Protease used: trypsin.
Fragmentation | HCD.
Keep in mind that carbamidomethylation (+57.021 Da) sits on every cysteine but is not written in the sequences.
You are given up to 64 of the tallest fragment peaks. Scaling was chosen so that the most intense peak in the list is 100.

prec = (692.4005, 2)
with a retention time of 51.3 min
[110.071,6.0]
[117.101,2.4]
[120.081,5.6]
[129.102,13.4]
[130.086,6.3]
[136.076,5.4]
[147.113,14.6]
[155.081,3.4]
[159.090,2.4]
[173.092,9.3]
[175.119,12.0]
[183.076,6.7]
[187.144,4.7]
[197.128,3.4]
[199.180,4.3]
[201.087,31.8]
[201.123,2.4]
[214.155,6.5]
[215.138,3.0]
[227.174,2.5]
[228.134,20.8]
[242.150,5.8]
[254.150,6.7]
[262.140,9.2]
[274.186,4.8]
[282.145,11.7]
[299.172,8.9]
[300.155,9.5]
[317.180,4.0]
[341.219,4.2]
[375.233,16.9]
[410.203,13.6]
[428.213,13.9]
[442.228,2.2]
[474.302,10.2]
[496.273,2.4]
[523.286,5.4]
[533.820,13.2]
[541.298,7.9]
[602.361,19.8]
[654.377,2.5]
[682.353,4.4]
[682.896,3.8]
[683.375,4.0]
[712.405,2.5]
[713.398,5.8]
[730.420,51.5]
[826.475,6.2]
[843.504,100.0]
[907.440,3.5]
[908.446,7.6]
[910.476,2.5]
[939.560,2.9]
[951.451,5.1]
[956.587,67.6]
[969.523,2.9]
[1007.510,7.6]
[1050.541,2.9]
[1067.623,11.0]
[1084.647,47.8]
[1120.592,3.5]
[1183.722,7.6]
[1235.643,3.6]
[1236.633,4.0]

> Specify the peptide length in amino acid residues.
12 amino acid residues.

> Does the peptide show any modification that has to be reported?
Yes, it bears deamidation on Q1.

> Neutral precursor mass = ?
(m/z − 1.00728) × 2 = 1382.786 Da.

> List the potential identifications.
Q(+0.98)AVQILQQVTVR (near certain, 99%)

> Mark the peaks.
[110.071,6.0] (none)
[117.101,2.4] (none)
[120.081,5.6] (none)
[129.102,13.4] (none)
[130.086,6.3] (none)
[136.076,5.4] (none)
[147.113,14.6] (none)
[155.081,3.4] (none)
[159.090,2.4] (none)
[173.092,9.3] (a2)
[175.119,12.0] (y1)
[183.076,6.7] (b2-18)
[187.144,4.7] (none)
[197.128,3.4] (none)
[199.180,4.3] (IL-28 internal)
[201.087,31.8] (b2)
[201.123,2.4] (VT internal)
[214.155,6.5] (QI-28 internal)
[215.138,3.0] (none)
[227.174,2.5] (IL internal)
[228.134,20.8] (VQ internal)
[242.150,5.8] (QI internal)
[254.150,6.7] (none)
[262.140,9.2] (none)
[274.186,4.8] (y2)
[282.145,11.7] (b3-18)
[299.172,8.9] (AVQ internal)
[300.155,9.5] (b3)
[317.180,4.0] (none)
[341.219,4.2] (VQI internal)
[375.233,16.9] (y3)
[410.203,13.6] (b4-18)
[428.213,13.9] (b4)
[442.228,2.2] (none)
[474.302,10.2] (y4)
[496.273,2.4] (none)
[523.286,5.4] (b5-18)
[533.820,13.2] (y9-18^2)
[541.298,7.9] (b5)
[602.361,19.8] (y5)
[654.377,2.5] (b6)
[682.353,4.4] (none)
[682.896,3.8] (none)
[683.375,4.0] (none)
[712.405,2.5] (y6-18)
[713.398,5.8] (y6-17)
[730.420,51.5] (y6)
[826.475,6.2] (y7-17)
[843.504,100.0] (y7)
[907.440,3.5] (none)
[908.446,7.6] (none)
[910.476,2.5] (none)
[939.560,2.9] (y8-17)
[951.451,5.1] (none)
[956.587,67.6] (y8)
[969.523,2.9] (none)
[1007.510,7.6] (none)
[1050.541,2.9] (none)
[1067.623,11.0] (y9-17)
[1084.647,47.8] (y9)
[1120.592,3.5] (none)
[1183.722,7.6] (y10)
[1235.643,3.6] (none)
[1236.633,4.0] (none)

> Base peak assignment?
Assignment for m/z 843.504: y7, i.e. the last 7 residues (LQQVTVR), charge 1+.

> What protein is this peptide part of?
Endophilin-A1 (SH3GL2, Q99962, Homo sapiens), residues 228 to 239 (not unique: other genes encoding it, 1).